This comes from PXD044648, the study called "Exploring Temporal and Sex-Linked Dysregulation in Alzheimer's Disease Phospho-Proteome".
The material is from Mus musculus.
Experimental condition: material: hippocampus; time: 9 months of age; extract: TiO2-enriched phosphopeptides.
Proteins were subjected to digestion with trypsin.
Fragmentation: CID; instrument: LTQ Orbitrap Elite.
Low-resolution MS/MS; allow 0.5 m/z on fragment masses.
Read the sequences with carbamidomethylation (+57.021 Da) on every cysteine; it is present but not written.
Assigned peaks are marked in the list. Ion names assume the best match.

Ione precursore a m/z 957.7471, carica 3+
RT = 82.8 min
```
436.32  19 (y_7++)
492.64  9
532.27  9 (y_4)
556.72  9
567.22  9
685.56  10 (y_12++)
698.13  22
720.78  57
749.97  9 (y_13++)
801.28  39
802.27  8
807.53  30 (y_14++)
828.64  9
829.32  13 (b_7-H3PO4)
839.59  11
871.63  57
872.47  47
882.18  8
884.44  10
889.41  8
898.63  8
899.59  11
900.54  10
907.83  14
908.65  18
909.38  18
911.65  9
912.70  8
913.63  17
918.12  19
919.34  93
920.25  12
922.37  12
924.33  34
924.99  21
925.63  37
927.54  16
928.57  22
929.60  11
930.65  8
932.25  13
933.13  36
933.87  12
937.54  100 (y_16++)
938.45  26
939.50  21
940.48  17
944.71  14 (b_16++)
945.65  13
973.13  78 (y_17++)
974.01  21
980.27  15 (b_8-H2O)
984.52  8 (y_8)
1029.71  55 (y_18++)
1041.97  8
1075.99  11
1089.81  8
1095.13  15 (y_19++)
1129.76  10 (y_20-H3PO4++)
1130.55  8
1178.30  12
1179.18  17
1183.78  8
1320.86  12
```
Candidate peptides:
1. EEEQS[Phospho]MLAMEDEGTVQLPLEGHYR (99%)
Modifications: phosphorylation on S5; Matched intensity: 29%; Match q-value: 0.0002; Observed mass: 2870.219 Da; Order taken from the database: E1-S5, M9-E10, G13-Q16, P18-E20, G21-R24